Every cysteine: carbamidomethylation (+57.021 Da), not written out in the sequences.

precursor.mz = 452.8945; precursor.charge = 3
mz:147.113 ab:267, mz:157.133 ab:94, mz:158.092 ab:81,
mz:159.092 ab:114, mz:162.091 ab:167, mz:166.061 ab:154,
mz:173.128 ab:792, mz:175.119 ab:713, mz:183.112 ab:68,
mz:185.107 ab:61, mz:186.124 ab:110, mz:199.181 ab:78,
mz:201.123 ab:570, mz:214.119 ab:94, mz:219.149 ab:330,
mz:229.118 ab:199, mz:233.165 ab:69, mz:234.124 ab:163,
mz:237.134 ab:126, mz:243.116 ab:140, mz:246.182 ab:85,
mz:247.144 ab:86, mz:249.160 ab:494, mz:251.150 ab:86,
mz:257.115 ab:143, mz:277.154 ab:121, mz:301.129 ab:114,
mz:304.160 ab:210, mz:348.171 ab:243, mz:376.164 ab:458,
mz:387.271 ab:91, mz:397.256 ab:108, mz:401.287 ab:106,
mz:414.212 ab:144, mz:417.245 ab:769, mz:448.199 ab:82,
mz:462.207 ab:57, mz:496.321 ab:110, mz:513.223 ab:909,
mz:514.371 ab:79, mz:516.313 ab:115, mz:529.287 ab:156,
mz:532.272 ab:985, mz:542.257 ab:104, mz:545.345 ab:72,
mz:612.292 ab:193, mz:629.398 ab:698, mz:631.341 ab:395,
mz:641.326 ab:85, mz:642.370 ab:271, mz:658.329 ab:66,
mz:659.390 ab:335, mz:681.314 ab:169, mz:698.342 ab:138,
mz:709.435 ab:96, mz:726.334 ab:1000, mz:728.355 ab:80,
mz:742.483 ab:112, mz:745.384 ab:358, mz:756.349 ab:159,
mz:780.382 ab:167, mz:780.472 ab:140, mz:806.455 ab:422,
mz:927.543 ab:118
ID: [+26.0157]-YWHVNVDLER
Probability: 85%
Could also be: -
PTMs: an acetaldehyde adduct on the N-terminus
Precursor mass error: -0.4 ppm
Bonds covered: 8 of 9
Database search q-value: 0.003
Protein: C3H1-type domain-containing protein (CELE_Y53G8AR.9, Q9N3F7)
Organism: Caenorhabditis elegans
Order not shown by the fragments: Y1-W2
Interpreted peaks: 175.119 y1, 304.160 y2, 417.245 y3, 532.272 y4, 631.341 y5, 745.384 y6, 376.164 b2, 513.223 b3, 257.115 b3++, 612.292 b4, 726.334 b5, 158.092 y1-NH3, 728.355 y6-NH3, 414.212 y7-NH3++, 462.207 b7-NH3++, 162.091 a1, 348.171 a2, 698.342 a5, 186.124 internal-VN-CO, 201.123 internal-DL-CO, 214.119 internal-VN, 229.118 internal-DL, 237.134 internal-HV, 159.092 W immonium

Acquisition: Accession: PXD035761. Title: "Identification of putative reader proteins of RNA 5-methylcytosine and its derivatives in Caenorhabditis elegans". The origin of the sample is Caenorhabditis elegans. RNA pulldown study to find proteins that read 5-methylcytosine (m5C) and its oxidised derivatives (hm5C, hm5Cm, f5C) in C. elegans. Biotinylated RNA baits carrying modified cytosines in single-strand, double-strand and loop contexts were incubated with whole-worm lysates from gravid adults, with beads-only and unmodified-C baits as controls, in biological triplicate. Experimental condition: material: whole worm lysate, RNA bait pulldown; time: gravid adult; medium: NGM plates with E. coli HB101. Proteins were subjected to digestion with trypsin. The peptides were measured on Q Exactive. Multiply charged fragments may be listed at their singly charged m/z, since the data were charge-deconvoluted.